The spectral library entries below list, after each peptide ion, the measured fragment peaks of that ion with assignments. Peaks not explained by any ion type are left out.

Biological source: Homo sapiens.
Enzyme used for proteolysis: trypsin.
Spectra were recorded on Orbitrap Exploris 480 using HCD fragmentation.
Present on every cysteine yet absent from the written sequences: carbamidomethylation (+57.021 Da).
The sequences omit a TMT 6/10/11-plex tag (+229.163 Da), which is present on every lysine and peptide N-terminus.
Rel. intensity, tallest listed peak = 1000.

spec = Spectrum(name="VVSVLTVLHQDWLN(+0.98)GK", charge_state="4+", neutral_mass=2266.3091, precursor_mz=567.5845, peak_mz=np.array([110.071,159.092,173.128,201.124,217.153,223.156,230.170,244.094,251.150,266.124,274.665,301.244,329.238,350.220,376.274,379.210,381.151,428.307,433.297,451.265,494.232,497.328,515.339,530.311,531.298,548.323,586.410,589.381,596.398,614.408,653.409,653.910,661.410,701.918,702.416,710.920,727.490,810.529,828.540,847.491,909.596,927.602,1040.692]), intensity=np.array([314,338,24,24,28,21,180,23,61,63,57,44,76,22,159,28,134,99,533,42,69,110,301,46,79,1000,57,68,64,303,35,41,98,26,46,304,149,112,175,22,125,105,160]), ann=["H immonium","W immonium","int(TV-CO)","int(TV)","y2++","int(LH-CO)","intact tag","int(QD)","int(LH)","int(HQ)","y3++","a1","b1","int(VLH)","y1","int(LHQ)","int(HQD)","b2","y2","int(TVLH)","int(LHQD)","b3-H2O","b3","y3-H2O","y3-NH3","y3","a4","b9++","b4-H2O","b4","b10++","b10++ isotope","y4","b11-H2O++","b11-NH3++","b11++","b5","b6-H2O","b6","y5","b7-H2O","b7","b8"])
Reliability: 99%

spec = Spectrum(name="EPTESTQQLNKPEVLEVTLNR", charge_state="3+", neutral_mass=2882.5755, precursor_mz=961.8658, peak_mz=np.array([175.119,230.170,272.135,331.217,359.212,503.294,557.313,602.361,686.357,731.400,763.958,844.483,857.972,874.435,877.515,941.543,943.570,955.865,956.201,971.021,1002.499,1130.540,1141.626,1169.651,1254.690,1263.196,1357.695,1640.961]), intensity=np.array([236,1000,70,306,669,99,53,137,116,94,60,149,284,96,67,59,95,53,143,75,71,120,56,631,70,235,93,61]), ann=["y1","intact tag","y2-NH3","a1","b1","y4","b3","y5","b4","y6","y11++","y7","b11++","b6","y13++","y14++","y8","precursor-H2O+++","precursor-NH3+++","b13++","b7","b8","b16++","y10","y20-NH3++","y20++","b10","y12"])
Reliability: 99%

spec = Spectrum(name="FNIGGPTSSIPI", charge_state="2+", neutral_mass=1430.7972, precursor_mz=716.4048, peak_mz=np.array([120.081,171.113,199.108,211.144,229.155,230.168,256.130,491.281,576.369,604.365,661.390,718.409,916.514,1003.548,1062.576,1072.562,1090.574]), intensity=np.array([246,89,45,28,1000,300,30,217,89,176,274,486,49,61,59,101,95]), ann=["F immonium","int(IG)","int(PT)","y2-H2O","y2","intact tag","int(GPT)","b2","a3","b3","b4","b5","b7","b8","a9","b9-H2O","b9"])
Reliability: 99%

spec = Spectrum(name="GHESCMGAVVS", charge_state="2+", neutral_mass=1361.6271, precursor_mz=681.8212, peak_mz=np.array([110.071,133.043,171.150,187.109,199.144,205.119,230.170,260.107,391.677,400.681,424.251,457.199,466.201,485.708,494.712,525.294,530.230,553.294,622.309,640.324,772.360,800.358,931.398,988.424,1059.452,1158.518]), intensity=np.array([45,43,33,17,24,42,118,17,165,377,74,45,179,114,1000,26,196,97,30,128,42,101,20,145,217,36]), ann=["H immonium","C(cam) immonium","int(VV-CO)","y2-H2O","int(VV)","y2","intact tag","int(MGA)","b5-H2O++","b5++","b2","b6-H2O++","b6++","b7-H2O++","b7++","a3","b8++","b3","b4-H2O","b4","a5","b5","b6","b7","b8","b9"])
Reliability: 99%

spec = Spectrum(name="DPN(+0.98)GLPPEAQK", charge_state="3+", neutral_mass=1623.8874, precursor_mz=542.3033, peak_mz=np.array([167.118,183.077,195.112,199.108,201.088,227.102,230.170,244.159,270.108,298.140,306.146,324.156,345.197,376.276,392.232,395.193,401.236,426.198,441.253,442.249,449.763,487.309,504.333,523.250,539.269,557.277,575.371,586.303,614.297,686.408,699.386,704.413,709.372,727.381,784.447,801.466,898.517]), intensity=np.array([33,20,119,157,16,203,283,26,47,61,19,151,442,417,40,50,376,20,27,45,630,123,343,27,17,418,638,156,1000,91,833,368,22,897,22,592,60]), ann=["int(PP-CO)","int(EA-H2O)","int(PP)","int(PE-CO)","int(EA)","int(PE)","intact tag","y2-NH3++","int(PN(+0.98)G)","int(PEA)","int(PPE-H2O)","int(PPE)","b1","y1","y5-H2O++","int(PPEA)","y5++","int(PEAQ)","y6-NH3++","b2","y6++","y2-NH3","y2","int(PPEAQ)","b3-H2O","b3","y3","a4","b4","y4-H2O","a5","y4","b5-H2O","b5","y5-NH3","y5","y6"])
Reliability: 99%